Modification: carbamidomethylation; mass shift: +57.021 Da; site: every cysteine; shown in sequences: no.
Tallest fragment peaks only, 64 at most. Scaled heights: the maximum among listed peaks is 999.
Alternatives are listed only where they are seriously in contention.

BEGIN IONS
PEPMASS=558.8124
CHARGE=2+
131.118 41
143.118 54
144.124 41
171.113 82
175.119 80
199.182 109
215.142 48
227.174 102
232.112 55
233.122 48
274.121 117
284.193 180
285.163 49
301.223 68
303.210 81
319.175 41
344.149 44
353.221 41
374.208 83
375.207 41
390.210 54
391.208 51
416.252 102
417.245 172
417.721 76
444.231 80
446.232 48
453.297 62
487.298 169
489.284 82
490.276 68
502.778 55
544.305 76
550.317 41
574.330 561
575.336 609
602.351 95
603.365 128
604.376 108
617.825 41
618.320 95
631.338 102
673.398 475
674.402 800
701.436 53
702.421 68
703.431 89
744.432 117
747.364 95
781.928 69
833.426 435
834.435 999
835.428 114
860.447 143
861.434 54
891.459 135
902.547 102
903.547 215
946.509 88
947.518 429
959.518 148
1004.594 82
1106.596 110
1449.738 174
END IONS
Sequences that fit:
#1 GLLCVSAQLR: confident, 99%
Mods: only the fixed ones; Precursor error: -1.7 ppm; Intensity explained: 24%; Stretches of unproven order: G1-L2, A7-L9
Peaks accounted for:
  143.118 a2
  171.113 b2
  175.119 y1
  284.193 b3
  444.231 b4
  487.298 y4
  574.330 y5
  673.398 y6
  833.426 y7
  946.509 y8

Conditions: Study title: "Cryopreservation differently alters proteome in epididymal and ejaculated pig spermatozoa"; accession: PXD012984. The sample was sourced from Sus scrofa domesticus. Sample conditions: material: spermatozoa. The proteins had been digested by trypsin. MS instrument: TripleTOF 5600.